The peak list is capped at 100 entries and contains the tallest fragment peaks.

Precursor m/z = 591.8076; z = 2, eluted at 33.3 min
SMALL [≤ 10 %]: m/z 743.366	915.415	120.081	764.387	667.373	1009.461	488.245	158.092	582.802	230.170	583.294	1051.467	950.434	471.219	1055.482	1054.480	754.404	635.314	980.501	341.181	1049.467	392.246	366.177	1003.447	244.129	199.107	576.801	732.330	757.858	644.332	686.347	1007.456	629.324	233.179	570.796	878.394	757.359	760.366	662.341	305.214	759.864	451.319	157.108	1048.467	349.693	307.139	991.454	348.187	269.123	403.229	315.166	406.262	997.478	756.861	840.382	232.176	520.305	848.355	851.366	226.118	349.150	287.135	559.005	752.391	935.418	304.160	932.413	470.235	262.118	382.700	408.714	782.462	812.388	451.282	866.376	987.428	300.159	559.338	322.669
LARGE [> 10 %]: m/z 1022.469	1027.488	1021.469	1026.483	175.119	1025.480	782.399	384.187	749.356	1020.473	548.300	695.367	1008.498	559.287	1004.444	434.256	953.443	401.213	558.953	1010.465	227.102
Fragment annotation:
- y(1), 175.119
- y(2), 304.160
- y(3), 401.213
- y(4), 488.245
- y(5), 635.314
- y(6), 749.356
- b(1), 434.256
- b(2), 548.300
- b(3), 695.367
- b(4), 782.399
- b(6), 1008.498
- y(1)-H2O, 157.108
- y(1)-NH3, 158.092
- y(2)-NH3, 287.135
- y(3)-NH3, 384.187
- y(4)-H2O, 470.235
- y(4)-NH3, 471.219
- y(6)-NH3, 732.330
- y(6)-H2O 2+, 366.177
- b(4)-H2O, 764.387
- a(1), 406.262
- a(2), 520.305
- a(3), 667.373
- a(4), 754.404
- a(6), 980.501
- precursor-H2O 2+, 582.802
- precursor-NH3 2+, 583.294
- internal NFS, 349.150
- immonium F, 120.081
- tag ion, 305.214
Match: (+304.21)-ENFSPER [99%]
Modifications: a TMTpro tag on the N-terminus
Calculated mass: 1181.6001 Da
Error: +0.4 ppm
Intensity explained: 34%
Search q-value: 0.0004
Protein: E3 ubiquitin-protein ligase RBBP6 (RBBP6, Q7Z6E9)
Observed mass: 1181.601 Da

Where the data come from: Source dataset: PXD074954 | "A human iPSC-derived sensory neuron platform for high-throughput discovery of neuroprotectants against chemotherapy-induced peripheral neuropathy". Organism of origin: Homo sapiens. Enzyme: trypsin. The spectra come from Orbitrap Ascend, and fragmentation was by HCD.